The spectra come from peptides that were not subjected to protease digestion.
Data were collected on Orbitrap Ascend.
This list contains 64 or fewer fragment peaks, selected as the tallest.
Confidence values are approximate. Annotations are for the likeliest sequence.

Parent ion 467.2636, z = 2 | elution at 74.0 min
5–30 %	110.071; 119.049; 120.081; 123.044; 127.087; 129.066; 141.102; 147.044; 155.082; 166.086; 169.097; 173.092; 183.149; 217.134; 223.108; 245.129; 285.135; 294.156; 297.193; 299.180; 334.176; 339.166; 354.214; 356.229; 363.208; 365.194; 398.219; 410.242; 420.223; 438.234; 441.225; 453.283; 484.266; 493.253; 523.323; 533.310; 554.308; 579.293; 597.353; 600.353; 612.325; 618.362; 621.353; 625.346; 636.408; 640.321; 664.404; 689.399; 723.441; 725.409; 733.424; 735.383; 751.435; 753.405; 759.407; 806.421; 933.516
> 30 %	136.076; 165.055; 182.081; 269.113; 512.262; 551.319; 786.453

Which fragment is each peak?
166.09 -> y1, 334.18 -> y3, 618.36 -> y6, 689.40 -> y7, 786.45 -> y8, 245.13 -> b2, 600.35 -> b6, 217.13 -> a2, 933.52 -> p, 354.21 -> int. PAGK, 356.23 -> int. AGKV, 453.28 -> int. PAGKV, 120.08 -> immonium F

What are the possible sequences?
FPAGKVPAF, secure
Another precursor seems to contribute: GAAGVHFIY, charge 2, m/z 467.74; its peaks: 129.07 -> b2, 182.08 -> y1, 493.25 -> b6, 579.29 -> y4, 640.32 -> b7, 735.38 -> y6, 753.41 -> b8, 806.42 -> y7